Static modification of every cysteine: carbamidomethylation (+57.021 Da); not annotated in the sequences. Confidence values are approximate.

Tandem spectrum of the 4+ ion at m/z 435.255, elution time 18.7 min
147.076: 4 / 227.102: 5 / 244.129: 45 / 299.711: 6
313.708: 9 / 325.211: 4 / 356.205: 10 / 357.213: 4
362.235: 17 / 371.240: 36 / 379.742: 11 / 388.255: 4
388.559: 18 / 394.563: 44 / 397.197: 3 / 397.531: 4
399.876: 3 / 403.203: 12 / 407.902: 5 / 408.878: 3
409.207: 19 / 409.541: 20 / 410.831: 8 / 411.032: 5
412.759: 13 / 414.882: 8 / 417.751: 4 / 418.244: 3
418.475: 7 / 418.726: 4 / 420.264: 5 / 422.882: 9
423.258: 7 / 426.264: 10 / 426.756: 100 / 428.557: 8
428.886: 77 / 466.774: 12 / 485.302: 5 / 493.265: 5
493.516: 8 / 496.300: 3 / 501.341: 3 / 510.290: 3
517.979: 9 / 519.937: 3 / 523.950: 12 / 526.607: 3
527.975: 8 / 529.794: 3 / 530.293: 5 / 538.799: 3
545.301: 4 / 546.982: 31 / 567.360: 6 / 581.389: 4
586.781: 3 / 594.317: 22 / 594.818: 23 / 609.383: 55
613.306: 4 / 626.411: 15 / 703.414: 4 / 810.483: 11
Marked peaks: none
Match: unassigned
Measured neutral mass: 1736.991 Da

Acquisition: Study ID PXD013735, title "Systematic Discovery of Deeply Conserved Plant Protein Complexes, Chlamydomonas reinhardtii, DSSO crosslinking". The biological material was derived from Chlamydomonas reinhardtii. Conditions of this sample: run type: fraction series; strain: UTEX 90; material: whole-cell native extract; treatment: DSSO crosslinking (0.5 mM, 1 hour); extract: size exclusion chromatography fraction of native extract; fraction: SEC fraction 14. Proteins were cut into peptides with chymotrypsin. Spectra from Orbitrap Fusion Lumos, fragmentation method CID.